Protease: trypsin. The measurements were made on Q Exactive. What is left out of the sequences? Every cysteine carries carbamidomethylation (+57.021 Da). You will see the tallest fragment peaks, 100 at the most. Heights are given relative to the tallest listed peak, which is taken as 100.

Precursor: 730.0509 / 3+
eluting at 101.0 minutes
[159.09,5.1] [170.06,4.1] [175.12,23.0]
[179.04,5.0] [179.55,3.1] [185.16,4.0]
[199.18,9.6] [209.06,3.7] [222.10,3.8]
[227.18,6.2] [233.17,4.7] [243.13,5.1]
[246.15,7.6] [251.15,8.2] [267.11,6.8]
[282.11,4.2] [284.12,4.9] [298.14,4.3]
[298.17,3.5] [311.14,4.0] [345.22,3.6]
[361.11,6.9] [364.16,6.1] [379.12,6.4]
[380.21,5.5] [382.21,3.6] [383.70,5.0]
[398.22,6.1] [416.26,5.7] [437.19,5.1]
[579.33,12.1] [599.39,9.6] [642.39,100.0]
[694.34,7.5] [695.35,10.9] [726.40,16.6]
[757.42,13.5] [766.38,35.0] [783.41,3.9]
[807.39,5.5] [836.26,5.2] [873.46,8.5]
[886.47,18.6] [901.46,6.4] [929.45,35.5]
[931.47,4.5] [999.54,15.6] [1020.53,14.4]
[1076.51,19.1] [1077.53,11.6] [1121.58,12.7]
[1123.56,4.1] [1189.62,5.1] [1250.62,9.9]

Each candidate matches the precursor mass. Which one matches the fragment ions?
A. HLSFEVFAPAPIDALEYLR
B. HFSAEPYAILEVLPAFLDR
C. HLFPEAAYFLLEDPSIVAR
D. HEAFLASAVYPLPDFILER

HLFPEAAYFLLEDPSIVAR, option C.

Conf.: very strong
Peak labels: 175.12 = y1; 246.15 = y2; 345.22 = y3; 642.39 = y6; 757.42 = y7; 886.47 = y8; 999.54 = y9; 251.15 = b2; 398.22 = b3; 695.35 = b6; 766.38 = b7; 383.70 = b7++; 929.45 = b8; 1076.51 = b9; 380.21 = b3-H2O; 901.46 = a8; 199.18 = internal LL-CO; 227.18 = internal LL; 243.13 = internal LE; 298.14 = internal PEA; 298.17 = internal PSI; 311.14 = internal YF